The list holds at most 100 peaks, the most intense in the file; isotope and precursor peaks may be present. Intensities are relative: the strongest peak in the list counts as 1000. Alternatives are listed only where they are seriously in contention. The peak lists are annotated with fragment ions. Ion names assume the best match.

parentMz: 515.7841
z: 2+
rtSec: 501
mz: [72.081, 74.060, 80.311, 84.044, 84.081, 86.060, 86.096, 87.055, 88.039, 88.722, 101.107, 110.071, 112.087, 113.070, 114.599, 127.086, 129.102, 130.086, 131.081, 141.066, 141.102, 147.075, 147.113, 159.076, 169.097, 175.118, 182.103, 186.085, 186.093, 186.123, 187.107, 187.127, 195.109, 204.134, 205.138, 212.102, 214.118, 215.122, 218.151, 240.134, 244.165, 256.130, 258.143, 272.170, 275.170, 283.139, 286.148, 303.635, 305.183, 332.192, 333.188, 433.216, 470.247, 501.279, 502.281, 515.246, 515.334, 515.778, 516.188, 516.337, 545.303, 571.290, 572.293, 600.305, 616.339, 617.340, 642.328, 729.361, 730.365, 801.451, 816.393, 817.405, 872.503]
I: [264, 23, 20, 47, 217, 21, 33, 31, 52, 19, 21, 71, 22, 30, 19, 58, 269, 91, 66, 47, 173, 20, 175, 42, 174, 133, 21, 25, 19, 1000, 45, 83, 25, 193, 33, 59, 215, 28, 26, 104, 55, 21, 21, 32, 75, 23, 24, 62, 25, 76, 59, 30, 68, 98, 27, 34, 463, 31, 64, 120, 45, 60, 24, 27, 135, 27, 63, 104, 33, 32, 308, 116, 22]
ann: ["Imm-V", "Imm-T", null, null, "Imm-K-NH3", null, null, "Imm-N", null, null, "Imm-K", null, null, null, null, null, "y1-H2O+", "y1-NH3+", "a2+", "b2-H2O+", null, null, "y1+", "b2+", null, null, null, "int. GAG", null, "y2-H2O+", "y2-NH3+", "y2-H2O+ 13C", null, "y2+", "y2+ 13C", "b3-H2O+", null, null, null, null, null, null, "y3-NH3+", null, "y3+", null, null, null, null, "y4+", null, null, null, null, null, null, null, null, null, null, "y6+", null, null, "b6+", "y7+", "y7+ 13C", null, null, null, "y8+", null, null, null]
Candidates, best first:
- GTAK(+57.02)ANVGAGK (90%)
Formula: C42H75N15O15 | Matched intensity: 49% | Bonds covered: 9 of 10 | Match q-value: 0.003 | Source protein: Small ribosomal subunit protein eS24 (RPS24, P62847) | Neutral mass: 1029.554 Da | Order not shown by the fragments: G1-T2

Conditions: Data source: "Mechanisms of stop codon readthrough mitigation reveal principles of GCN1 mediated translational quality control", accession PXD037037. Species in the dataset: Caenorhabditis elegans and Homo sapiens. Digestion of the proteins employed trypsin. Which instrument and fragmentation? Q Exactive HF and HCD.